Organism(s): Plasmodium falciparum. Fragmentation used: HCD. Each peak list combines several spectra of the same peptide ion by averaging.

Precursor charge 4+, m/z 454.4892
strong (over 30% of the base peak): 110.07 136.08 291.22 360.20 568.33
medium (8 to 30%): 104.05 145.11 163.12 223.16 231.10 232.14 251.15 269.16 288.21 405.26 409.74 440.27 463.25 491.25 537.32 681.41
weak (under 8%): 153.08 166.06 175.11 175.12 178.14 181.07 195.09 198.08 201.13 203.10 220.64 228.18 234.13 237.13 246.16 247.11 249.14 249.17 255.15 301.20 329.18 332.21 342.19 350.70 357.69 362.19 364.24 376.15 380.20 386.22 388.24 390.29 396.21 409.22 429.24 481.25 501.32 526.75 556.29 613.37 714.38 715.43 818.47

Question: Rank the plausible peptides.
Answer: (itraq4)-SQMYTELHIYNK(itraq4) [99%]

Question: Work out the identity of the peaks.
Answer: 291.22 = y1 | 405.26 = y2 | 568.33 = y3 | 681.41 = y4 | 818.47 = y5 | 409.74 = y5++ | 232.14 = b1 | 360.20 = b2 | 491.25 = b3 | 388.24 = y2-NH3 | 342.19 = b2-H2O | 332.21 = a2 | 463.25 = a3 | 203.10 = int(TE-CO) | 223.16 = int(LH-CO) | 231.10 = int(TE) | 251.15 = int(LH) | 362.19 = int(ELH-H2O) | 364.24 = int(LHI) | 380.20 = int(ELH) | 481.25 = int(TELH) | 104.05 = immonium M | 110.07 = immonium H | 136.08 = immonium Y | 145.11 = intact tag

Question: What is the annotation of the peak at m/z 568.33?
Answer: m/z 568.33, ion y3, the last 3 residues (YNK), charge 1+.